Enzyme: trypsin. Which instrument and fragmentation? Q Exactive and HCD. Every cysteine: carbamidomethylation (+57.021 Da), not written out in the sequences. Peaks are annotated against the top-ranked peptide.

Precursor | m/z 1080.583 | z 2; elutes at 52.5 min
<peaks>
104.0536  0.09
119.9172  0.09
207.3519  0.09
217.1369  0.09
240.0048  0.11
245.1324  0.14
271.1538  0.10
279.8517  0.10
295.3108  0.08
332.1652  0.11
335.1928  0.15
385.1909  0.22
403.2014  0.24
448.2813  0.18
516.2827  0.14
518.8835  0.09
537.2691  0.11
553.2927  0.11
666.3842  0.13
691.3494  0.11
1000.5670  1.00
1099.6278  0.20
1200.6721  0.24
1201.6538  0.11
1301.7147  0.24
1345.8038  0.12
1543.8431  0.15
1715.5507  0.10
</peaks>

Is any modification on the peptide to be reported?
No modification to report.

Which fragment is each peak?
ion	m/z
M immonium	104.0536
a2	217.1369
b2	245.1324
b3	332.1652
y3	335.1928
b4-H2O	385.1909
b4	403.2014
y4	448.2813
b5	516.2827
y10	1000.5670
y11	1099.6278
y12	1200.6721
y13	1301.7147
y15	1543.8431

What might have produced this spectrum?
MISAITNQTTVPIGDAVISTK, 0.99

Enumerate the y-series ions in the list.
y3, y4, y10, y11, y12, y13 and y15.

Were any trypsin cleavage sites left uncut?
No missed cleavages.